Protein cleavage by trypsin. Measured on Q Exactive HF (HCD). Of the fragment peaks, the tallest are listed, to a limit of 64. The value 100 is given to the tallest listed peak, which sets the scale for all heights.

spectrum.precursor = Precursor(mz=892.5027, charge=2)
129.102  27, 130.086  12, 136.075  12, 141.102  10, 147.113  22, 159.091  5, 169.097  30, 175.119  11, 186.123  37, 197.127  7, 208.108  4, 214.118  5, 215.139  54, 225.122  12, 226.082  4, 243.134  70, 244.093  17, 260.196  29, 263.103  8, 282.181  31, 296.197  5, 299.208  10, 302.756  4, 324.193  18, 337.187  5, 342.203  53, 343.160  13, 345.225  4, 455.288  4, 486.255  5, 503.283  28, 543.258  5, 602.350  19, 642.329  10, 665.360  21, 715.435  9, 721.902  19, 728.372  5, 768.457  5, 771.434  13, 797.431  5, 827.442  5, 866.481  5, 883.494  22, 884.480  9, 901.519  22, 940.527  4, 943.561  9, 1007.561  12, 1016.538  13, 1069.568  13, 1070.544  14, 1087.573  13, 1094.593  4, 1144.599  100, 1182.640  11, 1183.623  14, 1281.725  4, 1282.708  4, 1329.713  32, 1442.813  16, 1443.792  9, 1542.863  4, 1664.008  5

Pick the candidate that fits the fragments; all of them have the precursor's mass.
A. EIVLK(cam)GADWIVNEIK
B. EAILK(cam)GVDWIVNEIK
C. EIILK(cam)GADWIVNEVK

A (EIVLK(cam)GADWIVNEIK).

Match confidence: 90%
Labelled peaks:
ion	m/z
y1-H2O	129.102
y1-NH3	130.086
y1	147.113
Imm-W	159.091
internal VN-CO	186.123
internal VN	214.118
a2	215.139
b2-H2O	225.122
internal NE-H2O	226.082
b2	243.134
internal NE	244.093
y2	260.196
internal LK(cam)	299.208
b3-H2O	324.193
b3	342.203
internal VNE	343.160
b4	455.288
y4-NH3	486.255
y4	503.283
y5	602.350
y11^2	665.360
y6	715.435
y12^2	721.902
b7	768.457
y13^2	771.434
b8	883.494
y7-NH3	884.480
y7	901.519
y8	1016.538
b9	1069.568
y9-NH3	1070.544
y9	1087.573
y10	1144.599
b10	1182.640
b11	1281.725
y11	1329.713
y12	1442.813